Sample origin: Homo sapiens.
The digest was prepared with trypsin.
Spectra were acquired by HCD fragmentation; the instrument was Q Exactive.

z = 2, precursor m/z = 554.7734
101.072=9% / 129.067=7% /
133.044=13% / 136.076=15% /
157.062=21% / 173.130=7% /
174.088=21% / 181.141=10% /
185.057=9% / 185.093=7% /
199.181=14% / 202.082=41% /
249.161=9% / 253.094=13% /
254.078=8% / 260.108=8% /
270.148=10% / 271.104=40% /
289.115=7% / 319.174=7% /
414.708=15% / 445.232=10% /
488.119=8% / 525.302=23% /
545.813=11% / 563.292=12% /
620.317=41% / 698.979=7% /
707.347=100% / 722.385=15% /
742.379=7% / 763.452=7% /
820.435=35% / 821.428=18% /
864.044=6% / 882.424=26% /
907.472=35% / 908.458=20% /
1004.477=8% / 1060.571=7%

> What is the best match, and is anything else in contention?
NSSISGPFGSR (0.99)

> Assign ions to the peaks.
174.088 -> a2 | 185.057 -> b2-NH3 | 202.082 -> b2 | 271.104 -> b3-H2O | 289.115 -> b3 | 319.174 -> y3 | 445.232 -> y9-H2O++ | 563.292 -> y5 | 620.317 -> y6 | 707.347 -> y7 | 820.435 -> y8 | 907.472 -> y9

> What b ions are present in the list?
b2 and b3.

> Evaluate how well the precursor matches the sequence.
Expected m/z 554.7727; deviation +1.2 ppm.